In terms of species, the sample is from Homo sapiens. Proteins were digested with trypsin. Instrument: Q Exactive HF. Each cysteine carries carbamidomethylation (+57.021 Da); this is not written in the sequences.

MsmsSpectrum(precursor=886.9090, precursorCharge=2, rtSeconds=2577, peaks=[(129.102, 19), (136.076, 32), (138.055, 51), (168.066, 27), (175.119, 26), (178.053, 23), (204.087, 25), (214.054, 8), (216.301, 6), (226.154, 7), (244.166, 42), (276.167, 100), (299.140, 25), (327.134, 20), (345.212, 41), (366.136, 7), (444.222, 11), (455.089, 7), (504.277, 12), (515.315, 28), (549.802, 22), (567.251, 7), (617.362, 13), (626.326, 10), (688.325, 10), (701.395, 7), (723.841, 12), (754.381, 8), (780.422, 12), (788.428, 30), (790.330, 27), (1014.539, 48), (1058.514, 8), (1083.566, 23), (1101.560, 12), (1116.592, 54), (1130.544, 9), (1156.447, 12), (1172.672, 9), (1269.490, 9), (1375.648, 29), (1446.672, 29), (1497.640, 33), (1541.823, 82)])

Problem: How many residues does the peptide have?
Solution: Number of residues: 15.

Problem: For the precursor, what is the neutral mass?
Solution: With 1.00728 as the proton mass, (m/z − 1.00728) × 2 = 1771.803 Da.

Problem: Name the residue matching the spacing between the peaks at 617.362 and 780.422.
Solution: The gap is 163.060, which matches tyrosine (Y), residue mass 163.063.

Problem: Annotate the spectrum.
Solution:
* 175.119 = y1
* 276.167 = y2
* 504.277 = y4
* 617.362 = y5
* 780.422 = y6
* 1014.539 = y8
* 1101.560 = y9
* 1375.648 = y12
* 688.325 = y12^2
* 1446.672 = y13
* 723.841 = y13^2
* 327.134 = b2
* 1156.447 = b10
* 1497.640 = b13
* 1083.566 = y9-18
* 299.140 = a2
* 136.076 = immonium Y

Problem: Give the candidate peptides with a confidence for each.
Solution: YYAGGCSPHYILN(deam)TR - 99%